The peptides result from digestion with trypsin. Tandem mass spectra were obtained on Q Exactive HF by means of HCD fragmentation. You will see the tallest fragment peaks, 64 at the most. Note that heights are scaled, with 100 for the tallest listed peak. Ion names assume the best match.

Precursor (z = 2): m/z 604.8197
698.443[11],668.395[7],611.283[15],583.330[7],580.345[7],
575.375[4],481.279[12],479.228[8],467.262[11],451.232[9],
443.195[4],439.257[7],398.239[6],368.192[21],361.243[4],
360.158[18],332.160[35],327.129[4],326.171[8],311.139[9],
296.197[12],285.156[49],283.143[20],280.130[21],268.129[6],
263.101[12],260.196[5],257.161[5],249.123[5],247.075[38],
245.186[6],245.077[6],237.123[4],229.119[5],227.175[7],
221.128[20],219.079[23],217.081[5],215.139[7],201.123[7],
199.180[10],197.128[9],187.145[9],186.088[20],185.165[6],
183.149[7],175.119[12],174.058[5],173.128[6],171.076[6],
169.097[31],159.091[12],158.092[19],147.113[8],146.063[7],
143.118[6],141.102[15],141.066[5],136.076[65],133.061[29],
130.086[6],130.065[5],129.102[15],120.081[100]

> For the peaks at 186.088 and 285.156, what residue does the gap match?
The step is 99.068; valine (V) has residue mass 99.068 and matches it.

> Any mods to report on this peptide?
No reportable modification.

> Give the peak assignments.
133.061 → y1
280.130 → y2
443.195 → y3
611.283 → y5
186.088 → b2
285.156 → b3
398.239 → b4
263.101 → y2-NH3
268.129 → b3-NH3
481.279 → b5-H2O
580.345 → b6-H2O
158.092 → a2
257.161 → a3
141.102 → int. PA-CO
169.097 → int. PA
173.128 → int. TV-CO
187.145 → int. IT-CO
197.128 → int. VP
201.123 → int. TV
215.139 → int. IT
283.143 → int. YF-CO
311.139 → int. YF
332.160 → int. PAY
479.228 → int. PAYF
120.081 → imm. F
136.076 → imm. Y

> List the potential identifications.
* NAVITVPAYFN: 99%

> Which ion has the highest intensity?
m/z 120.081: imm. F, the immonium ion of phenylalanine.